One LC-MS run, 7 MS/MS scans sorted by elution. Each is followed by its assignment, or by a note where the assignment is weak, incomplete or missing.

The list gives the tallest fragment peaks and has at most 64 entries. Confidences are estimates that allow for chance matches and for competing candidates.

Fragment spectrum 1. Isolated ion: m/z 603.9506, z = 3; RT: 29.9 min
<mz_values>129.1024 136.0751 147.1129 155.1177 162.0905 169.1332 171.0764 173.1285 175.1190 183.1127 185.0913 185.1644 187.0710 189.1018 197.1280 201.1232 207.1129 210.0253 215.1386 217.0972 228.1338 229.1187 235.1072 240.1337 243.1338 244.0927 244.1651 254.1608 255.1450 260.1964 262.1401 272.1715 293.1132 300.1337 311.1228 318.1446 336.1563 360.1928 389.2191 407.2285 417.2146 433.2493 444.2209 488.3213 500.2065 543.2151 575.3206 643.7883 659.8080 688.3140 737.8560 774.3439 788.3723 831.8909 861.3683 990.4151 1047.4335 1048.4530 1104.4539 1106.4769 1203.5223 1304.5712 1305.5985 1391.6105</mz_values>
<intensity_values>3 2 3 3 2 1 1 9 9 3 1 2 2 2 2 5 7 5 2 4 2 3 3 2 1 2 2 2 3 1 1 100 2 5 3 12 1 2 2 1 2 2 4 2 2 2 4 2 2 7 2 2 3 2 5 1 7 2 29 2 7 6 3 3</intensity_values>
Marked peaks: [(175.1190, "y1+"), (272.1715, "y2+"), (659.8080, "y13++"), (688.3140, "y14++"), (737.8560, "y15++"), (788.3723, "y16++"), (831.8909, "y17++"), (235.1072, "b2+"), (336.1563, "b3+"), (254.1608, "y2-H2O+"), (255.1450, "y2-NH3+"), (217.0972, "b2-H2O+"), (318.1446, "b3-H2O+"), (417.2146, "b4-H2O+"), (207.1129, "a2+"), (173.1285, "int(TV-CO)"), (183.1127, "int(TV-H2O)"), (187.0710, "int(GE)"), (201.1232, "int(TV)"), (244.0927, "int(GGE)"), (444.2209, "int(DTAR)")]
Best hit: FSTVGGESGSADTARDPR
Confidence: highly likely, 90%
Other possibilities: none
Chemical formula: C73H116N24O30 | Calculated monoisotopic mass: 1808.8289 Da | Mass error: +0.6 ppm | Cleavages seen: 7 of 17 | Residues whose order the peaks leave open: G6-D16

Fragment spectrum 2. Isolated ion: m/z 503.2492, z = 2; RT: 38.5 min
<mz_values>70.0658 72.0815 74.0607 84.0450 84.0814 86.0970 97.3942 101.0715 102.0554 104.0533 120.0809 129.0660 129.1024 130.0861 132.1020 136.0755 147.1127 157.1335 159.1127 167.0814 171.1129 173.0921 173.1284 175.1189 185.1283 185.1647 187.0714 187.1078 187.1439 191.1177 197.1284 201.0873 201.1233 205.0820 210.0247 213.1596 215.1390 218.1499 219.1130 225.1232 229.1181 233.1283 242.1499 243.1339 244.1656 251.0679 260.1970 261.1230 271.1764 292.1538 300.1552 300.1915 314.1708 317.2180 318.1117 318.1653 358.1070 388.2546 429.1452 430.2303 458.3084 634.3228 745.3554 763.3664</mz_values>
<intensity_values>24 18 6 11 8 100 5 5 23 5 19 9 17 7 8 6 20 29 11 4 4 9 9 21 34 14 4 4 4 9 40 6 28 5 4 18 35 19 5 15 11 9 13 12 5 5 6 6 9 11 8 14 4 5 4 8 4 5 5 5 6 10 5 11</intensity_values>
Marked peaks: [(147.1127, "y1+"), (218.1499, "y2+"), (317.2180, "y3+"), (388.2546, "y4+"), (634.3228, "y6+"), (763.3664, "y7+"), (243.1339, "b2+"), (129.1024, "y1-H2O+"), (130.0861, "y1-NH3+"), (201.1233, "y2-NH3+"), (300.1915, "y3-NH3+"), (745.3554, "y7-H2O+"), (225.1232, "b2-H2O+"), (102.0554, "a1+"), (215.1390, "a2+"), (171.1129, "int(AV)"), (187.0714, "int(DA)"), (242.1499, "int(AVA)"), (318.1117, "int(MDA)"), (72.0815, "imm V"), (84.0450, "imm E-H2O"), (84.0814, "imm K-NH3"), (86.0970, "imm L/I"), (104.0533, "imm M")]
Best hit: EIEMDAVAK
Confidence: highly likely, 95%
Other possibilities: none
Chemical formula: C42H72N10O16S | Calculated monoisotopic mass: 1004.4848 Da | Mass error: -1.0 ppm | Cleavages seen: 6 of 8 | Residues whose order the peaks leave open: E1-I2, M4-D5

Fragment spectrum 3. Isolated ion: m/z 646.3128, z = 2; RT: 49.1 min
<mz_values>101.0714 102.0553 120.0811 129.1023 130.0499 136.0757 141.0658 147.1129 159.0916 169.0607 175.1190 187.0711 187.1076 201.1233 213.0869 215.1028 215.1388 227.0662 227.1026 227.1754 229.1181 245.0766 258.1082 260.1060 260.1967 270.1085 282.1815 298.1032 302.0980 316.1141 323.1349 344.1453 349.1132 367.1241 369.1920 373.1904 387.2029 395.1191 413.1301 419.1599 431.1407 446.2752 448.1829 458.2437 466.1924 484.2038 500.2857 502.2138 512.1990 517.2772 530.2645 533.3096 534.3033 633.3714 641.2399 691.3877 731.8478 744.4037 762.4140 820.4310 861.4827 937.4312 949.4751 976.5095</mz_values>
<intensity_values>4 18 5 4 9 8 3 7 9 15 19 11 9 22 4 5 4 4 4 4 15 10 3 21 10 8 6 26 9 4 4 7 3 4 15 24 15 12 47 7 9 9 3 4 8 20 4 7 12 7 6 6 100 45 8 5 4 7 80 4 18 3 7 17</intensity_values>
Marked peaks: [(175.1190, "y1+"), (534.3033, "y4+"), (633.3714, "y5+"), (762.4140, "y6+"), (861.4827, "y7+"), (976.5095, "y8+"), (187.0711, "b2+"), (316.1141, "b3+"), (431.1407, "b4+"), (517.2772, "y4-NH3+"), (744.4037, "y6-H2O+"), (169.0607, "b2-H2O+"), (298.1032, "b3-H2O+"), (413.1301, "b4-H2O+"), (512.1990, "b5-H2O+"), (641.2399, "b6-H2O+"), (102.0553, "a1+"), (187.1076, "int(DV-CO)"), (201.1233, "int(VE-CO)"), (215.1028, "int(DV)"), (227.0662, "int(ED-H2O)"), (229.1181, "int(VE)"), (245.0766, "int(ED)"), (302.0980, "int(GED)"), (344.1453, "int(EDV)"), (136.0757, "imm Y")]
Best hit: EGEDVEVPYVR
Confidence: almost certain, 99%
Other possibilities: none
Chemical formula: C56H86N14O21 | Calculated monoisotopic mass: 1290.6092 Da | Mass error: +1.4 ppm | Cleavages seen: 7 of 10 | Protein match: E1 ubiquitin-activating enzyme (PLOB_00023557, A0ABN8NMJ7) | Residues: 743-753 | Residues whose order the peaks leave open: E1-G2, P8-V10

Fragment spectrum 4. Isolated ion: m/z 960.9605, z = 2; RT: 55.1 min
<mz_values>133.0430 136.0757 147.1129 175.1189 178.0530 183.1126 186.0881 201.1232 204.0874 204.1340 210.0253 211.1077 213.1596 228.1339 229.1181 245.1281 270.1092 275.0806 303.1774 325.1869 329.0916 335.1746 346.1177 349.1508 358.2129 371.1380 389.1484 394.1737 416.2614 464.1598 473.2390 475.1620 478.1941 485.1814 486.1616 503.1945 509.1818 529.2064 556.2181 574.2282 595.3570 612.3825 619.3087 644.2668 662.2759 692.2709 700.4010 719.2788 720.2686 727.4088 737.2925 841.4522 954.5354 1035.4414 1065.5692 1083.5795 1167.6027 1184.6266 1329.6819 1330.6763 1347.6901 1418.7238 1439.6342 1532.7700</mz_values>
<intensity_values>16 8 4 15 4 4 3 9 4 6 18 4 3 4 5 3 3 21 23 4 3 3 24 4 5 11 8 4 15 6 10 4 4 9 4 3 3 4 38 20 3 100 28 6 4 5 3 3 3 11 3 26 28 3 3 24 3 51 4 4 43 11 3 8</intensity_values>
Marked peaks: [(175.1189, "y1+"), (303.1774, "y2+"), (416.2614, "y3+"), (612.3825, "y5+"), (727.4088, "y6+"), (841.4522, "y7+"), (954.5354, "y8+"), (1083.5795, "y9+"), (1184.6266, "y10+"), (1347.6901, "y11+"), (1418.7238, "y12+"), (1532.7700, "y13+"), (229.1181, "b2+"), (389.1484, "b3+"), (503.1945, "b4+"), (574.2282, "b5+"), (737.2925, "b6+"), (595.3570, "y5-NH3+"), (1065.5692, "y9-H2O+"), (1167.6027, "y10-NH3+"), (1329.6819, "y11-H2O+"), (211.1077, "b2-H2O+"), (371.1380, "b3-H2O+"), (485.1814, "b4-H2O+"), (486.1616, "b4-NH3+"), (556.2181, "b5-H2O+"), (719.2788, "b6-H2O+"), (720.2686, "b6-NH3+"), (201.1232, "a2+"), (186.0881, "int(NA)"), (213.1596, "int(VI)"), (228.1339, "int(LN)"), (275.0806, "int(C[Carbamidomethyl]N)"), (346.1177, "int(C[Carbamidomethyl]NA)"), (349.1508, "int(NAY)"), (509.1818, "int(C[Carbamidomethyl]NAY)"), (133.0430, "imm C(cam)"), (136.0757, "imm Y"), (1330.6763, "y11-H2O+ isotope")]
Best hit: EVC[Carbamidomethyl]NAYTELNDPVIQR
Confidence: almost certain, 99%
Other possibilities: none
Chemical formula: C81H129N23O29S | Calculated monoisotopic mass: 1919.9047 Da | Mass error: +0.9 ppm | Cleavages seen: 13 of 15 | Protein match: Lysine--tRNA ligase (PLOB_00034385, A0ABN8P1U2) | Residues: 518-533 | Residues whose order the peaks leave open: E1-V2, P12-V13

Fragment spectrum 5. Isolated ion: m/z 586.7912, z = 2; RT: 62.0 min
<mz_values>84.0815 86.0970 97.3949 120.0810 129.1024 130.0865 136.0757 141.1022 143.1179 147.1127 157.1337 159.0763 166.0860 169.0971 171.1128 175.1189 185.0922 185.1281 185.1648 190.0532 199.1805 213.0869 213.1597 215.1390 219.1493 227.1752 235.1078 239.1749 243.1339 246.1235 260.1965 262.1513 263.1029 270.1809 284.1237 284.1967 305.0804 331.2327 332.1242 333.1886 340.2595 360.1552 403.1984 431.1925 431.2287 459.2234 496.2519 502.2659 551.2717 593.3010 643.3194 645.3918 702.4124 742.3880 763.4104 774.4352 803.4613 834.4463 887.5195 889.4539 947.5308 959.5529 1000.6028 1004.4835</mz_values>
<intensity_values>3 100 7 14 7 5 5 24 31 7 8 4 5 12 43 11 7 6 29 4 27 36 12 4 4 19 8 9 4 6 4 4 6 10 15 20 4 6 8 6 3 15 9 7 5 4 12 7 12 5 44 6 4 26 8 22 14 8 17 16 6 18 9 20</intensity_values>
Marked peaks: [(175.1189, "y1+"), (262.1513, "y2+"), (333.1886, "y3+"), (496.2519, "y4+"), (643.3194, "y5+"), (742.3880, "y6+"), (889.4539, "y7+"), (1004.4835, "y8+"), (551.2717, "y9++"), (169.0971, "b2+"), (284.1237, "b3+"), (431.1925, "b4+"), (141.1022, "a2+"), (403.1984, "a4+"), (360.1552, "int(PDF)"), (459.2234, "int(PDFV)"), (120.0810, "imm F"), (136.0757, "imm Y")]
Best hit: APDFVFYASR
Confidence: almost certain, 99%
Other possibilities: none
Chemical formula: C56H77N13O15 | Calculated monoisotopic mass: 1171.5662 Da | Mass error: +1.4 ppm | Cleavages seen: 9 of 9 | Protein match: FERM domain-containing protein (PLOB_00032309, A0ABN8NYM4) | Residues: 262-271 | Residues whose order the peaks leave open: none
Looks chimeric with: IVGVTSLDIVR [z=2] - b2+ 213.1597, b3+ 270.1809, y6+ 702.4124, y7+ 803.4613, y9+ 959.5529

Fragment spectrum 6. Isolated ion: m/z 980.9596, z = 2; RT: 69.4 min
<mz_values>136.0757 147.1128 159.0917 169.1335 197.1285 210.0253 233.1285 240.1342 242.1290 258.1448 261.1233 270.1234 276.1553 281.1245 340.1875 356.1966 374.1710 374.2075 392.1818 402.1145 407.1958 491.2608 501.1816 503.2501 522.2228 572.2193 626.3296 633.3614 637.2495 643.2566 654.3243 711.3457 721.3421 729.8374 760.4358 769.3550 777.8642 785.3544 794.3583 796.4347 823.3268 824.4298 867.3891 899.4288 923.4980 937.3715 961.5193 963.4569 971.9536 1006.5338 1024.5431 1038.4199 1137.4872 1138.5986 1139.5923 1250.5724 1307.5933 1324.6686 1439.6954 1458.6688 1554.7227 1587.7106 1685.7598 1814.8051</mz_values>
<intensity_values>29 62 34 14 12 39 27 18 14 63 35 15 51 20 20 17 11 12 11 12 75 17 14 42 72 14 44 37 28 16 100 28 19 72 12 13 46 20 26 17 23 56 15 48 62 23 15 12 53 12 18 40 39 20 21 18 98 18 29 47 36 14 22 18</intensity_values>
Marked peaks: [(147.1128, "y1+"), (276.1553, "y2+"), (407.1958, "y3+"), (1458.6688, "y12+"), (729.8374, "y12++"), (1587.7106, "y13+"), (794.3583, "y13++"), (899.4288, "y15++"), (261.1233, "b2+"), (374.2075, "b3+"), (503.2501, "b4+"), (1554.7227, "b13+"), (777.8642, "b13++"), (1685.7598, "b14+"), (1814.8051, "b15+"), (258.1448, "y2-H2O+"), (785.3544, "y13-H2O++"), (356.1966, "b3-H2O+"), (769.3550, "b13-NH3++"), (233.1285, "a2+"), (971.9536, "precursor-H2O++"), (340.1875, "int(PIE)"), (136.0757, "imm Y"), (159.0917, "imm W")]
Best hit: YPIEHGIVTNWDEMEK
Confidence: about even, 45%
Other possibilities: YPIEHGIVTNWEDMEK [about even, 40%]

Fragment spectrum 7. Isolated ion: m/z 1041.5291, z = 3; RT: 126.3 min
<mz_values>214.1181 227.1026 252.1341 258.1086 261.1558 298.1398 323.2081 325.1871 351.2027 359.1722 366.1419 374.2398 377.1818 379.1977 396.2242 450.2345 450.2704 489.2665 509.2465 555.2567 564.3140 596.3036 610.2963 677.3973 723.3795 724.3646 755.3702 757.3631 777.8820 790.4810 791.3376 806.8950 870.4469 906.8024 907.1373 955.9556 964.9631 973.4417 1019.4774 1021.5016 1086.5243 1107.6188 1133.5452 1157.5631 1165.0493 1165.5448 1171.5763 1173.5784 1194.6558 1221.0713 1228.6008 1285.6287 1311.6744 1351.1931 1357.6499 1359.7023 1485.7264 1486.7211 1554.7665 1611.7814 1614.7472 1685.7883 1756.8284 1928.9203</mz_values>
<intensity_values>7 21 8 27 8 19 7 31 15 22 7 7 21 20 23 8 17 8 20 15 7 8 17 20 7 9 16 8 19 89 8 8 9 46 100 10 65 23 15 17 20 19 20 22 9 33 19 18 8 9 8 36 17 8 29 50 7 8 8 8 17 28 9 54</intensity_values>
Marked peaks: [(261.1558, "y2+"), (374.2398, "y3+"), (489.2665, "y4+"), (757.3631, "y6+"), (973.4417, "y8+"), (1086.5243, "y9+"), (1157.5631, "y10+"), (1228.6008, "y11+"), (1285.6287, "y12+"), (1554.7665, "y15+"), (777.8820, "y15++"), (1611.7814, "y16+"), (1928.9203, "y19+"), (964.9631, "y19++"), (1021.5016, "y20++"), (1359.7023, "y27++"), (258.1086, "b3+"), (755.3702, "b8+"), (1194.6558, "b12+"), (1756.8284, "y17-H2O+"), (955.9556, "y19-H2O++"), (1351.1931, "y27-NH3++"), (252.1341, "int(PPG)"), (351.2027, "int(PPGV)"), (450.2704, "int(PPGVV)"), (564.3140, "int(PPGVVN)")]
Best hit: EAGFPPGVVNIIPGYGPTAGAAISEHMDINK
Confidence: almost certain, 99%
Other possibilities: none
Chemical formula: C140H216N36O43S | Calculated monoisotopic mass: 3121.5543 Da | Mass error: +3.6 ppm | Cleavages seen: 16 of 30 | Residues whose order the peaks leave open: E1-G3, P5-V8, V9-I11, P13-Y15, P17-A19, S24-E25, H26-M27, N30-K31

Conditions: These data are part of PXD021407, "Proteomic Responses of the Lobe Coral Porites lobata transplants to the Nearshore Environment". In terms of species, the sample is from Porites lobata. Reciprocal transplant experiment with lobe coral colonies from a polluted nearshore site and a less polluted offshore site, testing whether the populations are locally adapted. Fragments of three colonies per population were back- or cross-transplanted for 30 days (4 origin-by-site treatments) and the coral host proteome was compared. Sample details: material: coral fragment; extract: host S9 post-mitochondrial protein fraction, tryptic digest. The proteins were cleaved with trypsin. Spectra from Q Exactive, fragmentation method HCD.